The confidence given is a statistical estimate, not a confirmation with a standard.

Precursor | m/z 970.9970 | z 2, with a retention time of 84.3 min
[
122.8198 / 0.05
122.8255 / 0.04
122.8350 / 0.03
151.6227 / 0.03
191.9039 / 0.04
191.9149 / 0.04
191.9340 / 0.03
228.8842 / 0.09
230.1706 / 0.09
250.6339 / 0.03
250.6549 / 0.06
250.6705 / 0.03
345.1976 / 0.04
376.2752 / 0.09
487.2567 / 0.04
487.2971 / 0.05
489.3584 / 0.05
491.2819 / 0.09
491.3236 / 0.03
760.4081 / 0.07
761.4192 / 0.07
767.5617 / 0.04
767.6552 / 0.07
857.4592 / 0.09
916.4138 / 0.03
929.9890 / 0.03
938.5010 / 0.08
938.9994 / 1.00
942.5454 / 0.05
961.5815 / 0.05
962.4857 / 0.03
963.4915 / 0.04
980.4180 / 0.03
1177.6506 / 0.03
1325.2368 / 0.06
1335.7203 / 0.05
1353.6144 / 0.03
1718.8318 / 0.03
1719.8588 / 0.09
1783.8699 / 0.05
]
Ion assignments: 230.1706: intact tag, 345.1976: b(1), 376.2752: y(1), 489.3584: y(2), 938.9994: precursor-CH4SO(2+), 961.5815: y(6), 962.4857: precursor-NH3(2+), 980.4180: b(8), 1177.6506: y(8), 1335.7203: y(10)
Call: [+229.1629]-DGGM[+15.9949]SATDEETLLK[+229.1629], probability 0.90
Chemical formula: C75[13C]8H139N17[15N]2O31S
Monoisotopic mass: 1939.9814 Da
Cleavages seen: 6 of 13
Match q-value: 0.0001
Precursor neutral mass: 1939.979 Da
Order not shown by the fragments: G2-M4, S5-A6, T7-D8, E9-L12

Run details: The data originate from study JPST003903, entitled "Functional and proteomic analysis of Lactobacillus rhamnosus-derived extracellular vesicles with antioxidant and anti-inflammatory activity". The sample analysed here came from Lacticaseibacillus rhamnosus. The sample: strain: BS-Pro-8 (KCTC 15876BP); material: bacterial vesicles (extracellular vesicles and cell-derived vesicles, pooled); method: TMT 6-plex, nano-LC C18, Orbitrap Exploris 480; tmt channels: extracellular vesicles and cell-derived vesicles. Enzymatic digestion was performed using trypsin. These are HCD spectra.